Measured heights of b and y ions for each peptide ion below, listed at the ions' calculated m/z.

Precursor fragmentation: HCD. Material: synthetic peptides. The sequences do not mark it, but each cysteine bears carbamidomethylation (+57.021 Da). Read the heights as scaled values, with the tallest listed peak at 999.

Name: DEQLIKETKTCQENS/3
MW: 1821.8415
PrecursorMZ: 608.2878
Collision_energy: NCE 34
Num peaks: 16
106.05 655 y1
220.09 212 y2
245.08 679 b2
373.14 999 b3
486.22 548 b4
543.30 43 b9 2+
593.82 46 b10 2+
599.30 398 b5
612.78 43 y10 2+
673.83 98 b11 2+
727.40 91 b6
737.86 140 b12 2+
802.39 80 b13 2+
856.44 84 b7
859.41 136 b14 2+
957.49 72 b8

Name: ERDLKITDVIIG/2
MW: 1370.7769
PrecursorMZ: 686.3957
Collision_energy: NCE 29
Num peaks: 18
189.12 139 y2
286.15 20 b2
302.21 49 y3
378.22 24 b6 2+
401.18 39 b3
428.75 52 b7 2+
486.26 281 b8 2+
514.26 87 b4
535.80 779 b9 2+
592.34 999 b10 2+
621.87 18 y11 2+
642.36 124 b5
648.88 290 b11 2+
755.44 157 b6
856.49 58 b7
971.52 146 b8
1070.58 154 b9
1183.67 161 b10

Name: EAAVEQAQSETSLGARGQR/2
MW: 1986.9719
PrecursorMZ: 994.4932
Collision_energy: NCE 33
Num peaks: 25
175.12 468 y1
201.09 147 b2
272.12 484 b3
303.18 33 y2
360.20 328 y3
371.19 256 b4
473.26 42 y9 2+
500.24 161 b5
581.30 31 y11 2+
628.29 162 b6
644.36 99 y6
645.33 110 y12 2+
680.85 167 y13 2+
699.33 126 b7
744.88 999 y14 2+
757.44 49 y7
809.40 203 y15 2+
844.47 110 y8
858.93 142 y16 2+
894.45 176 y17 2+
929.97 813 y18 2+
945.52 262 y9
1161.60 118 y11
1289.66 49 y12
1360.69 39 y13

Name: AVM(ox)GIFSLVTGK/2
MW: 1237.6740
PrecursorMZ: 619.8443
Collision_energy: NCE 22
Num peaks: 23
147.11 10 y1
171.11 157 b2
204.13 70 y2
305.18 158 y3
318.15 383 b3
375.17 115 b4
404.25 60 y4
432.76 2 y8 2+
488.25 234 b5
517.33 34 y5
534.79 999 y10 2+
584.33 90 y11 2+
604.37 138 y6
635.32 62 b6
722.35 16 b7
751.43 532 y7
835.44 20 b8
864.52 54 y8
921.54 394 y9
934.51 45 b9
1035.55 19 b10
1068.58 195 y10
1092.58 3 b11

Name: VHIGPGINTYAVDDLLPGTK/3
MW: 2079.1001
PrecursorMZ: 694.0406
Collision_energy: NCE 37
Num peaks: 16
147.11 213 y1
237.13 158 b2
305.18 60 y3
350.22 119 b3
402.23 999 y4
445.25 90 b9 2+
515.32 91 y5
561.31 130 b6
628.40 50 y6
674.40 146 b7
788.44 116 b8
858.46 199 y8
889.49 106 b9
957.53 150 y9
1028.56 113 y10
1052.55 57 b10

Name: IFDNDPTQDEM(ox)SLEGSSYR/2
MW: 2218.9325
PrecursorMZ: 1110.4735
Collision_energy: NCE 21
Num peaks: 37
175.12 172 y1
261.16 128 b2
338.18 136 y2
376.19 70 b3
425.21 302 y3
490.23 98 b4
512.25 139 y4
569.27 667 y5
605.26 999 b5
698.31 506 y6
702.31 20 b6
803.36 87 b7
808.35 412 y14 2+
811.39 110 y7
865.86 103 y15 2+
898.43 237 y8
922.88 171 y16 2+
931.42 173 b8
980.40 345 y17 2+
1045.46 173 y9
1046.44 193 b9
1053.93 102 y18 2+
1174.50 185 y10
1175.49 161 b10
1289.53 339 y11
1322.52 71 b11
1409.55 33 b12
1417.59 99 y12
1518.64 46 y13
1522.64 112 b13
1615.69 663 y14
1651.68 157 b14
1708.70 26 b15
1730.72 79 y15
1795.73 41 b16
1882.76 17 b17
1959.79 17 y17

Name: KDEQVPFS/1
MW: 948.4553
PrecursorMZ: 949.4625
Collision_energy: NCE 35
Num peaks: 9
244.13 626 b2
253.12 97 y2
350.17 459 y3
373.17 122 b3
449.24 103 y4
501.23 300 b4
600.30 999 b5
697.35 52 b6
844.42 55 b7

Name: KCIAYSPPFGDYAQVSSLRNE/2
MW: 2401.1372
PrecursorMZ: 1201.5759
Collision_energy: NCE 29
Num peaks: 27
289.13 196 b2
402.22 206 b3
418.20 80 y3
473.25 299 b4
531.29 48 y4
618.32 117 y5
636.32 508 b5
705.35 486 y6
723.35 999 b6
791.88 37 y14 2+
804.42 146 y7
820.40 105 b7
840.40 889 y15 2+
883.92 52 y16 2+
932.48 112 y8
1003.52 85 y9
1064.52 62 b9
1071.03 53 b19 2+
1128.05 90 b20 2+
1137.53 56 y20 2+
1166.58 291 y10
1236.57 81 b11
1281.61 38 y11
1338.63 82 y12
1485.70 18 y13
1582.75 38 y14
1679.80 105 y15

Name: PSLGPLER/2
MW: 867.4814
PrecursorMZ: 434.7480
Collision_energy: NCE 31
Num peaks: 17
175.12 130 y1
185.09 499 b2
257.65 48 y4 2+
286.16 13 y5 2+
298.18 60 b3
304.16 20 y2
342.71 14 y6 2+
355.20 53 b4
386.22 6 y7 2+
417.25 17 y3
452.25 2 b5
514.30 286 y4
565.33 7 b6
571.32 797 y5
684.40 693 y6
694.38 9 b7
771.44 999 y7

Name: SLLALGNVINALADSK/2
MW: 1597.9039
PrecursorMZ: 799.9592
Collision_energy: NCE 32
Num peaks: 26
147.11 27 y1
201.12 698 b2
234.14 176 y2
314.21 897 b3
349.17 140 y3
385.24 607 b4
420.21 246 y4
498.33 76 b5
533.29 177 y5
555.35 23 b6
604.33 167 y6
607.84 11 y12 2+
643.36 5 y13 2+
669.39 20 b7
699.90 8 y14 2+
718.37 388 y7
768.46 70 b8
831.46 549 y8
881.55 4 b9
930.53 161 y9
1044.57 209 y10
1066.63 18 b11
1101.59 999 y11
1214.67 390 y12
1285.71 272 y13
1398.80 43 y14

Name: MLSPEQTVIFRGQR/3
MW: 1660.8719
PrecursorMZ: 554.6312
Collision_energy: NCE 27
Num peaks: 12
175.12 8 y1
245.13 147 b2
332.16 64 b3
360.20 2 y3
388.73 8 y6 2+
438.26 6 y7 2+
488.79 17 y8 2+
552.82 65 y9 2+
617.34 58 y10 2+
665.86 545 y11 2+
709.38 999 y12 2+
765.92 188 y13 2+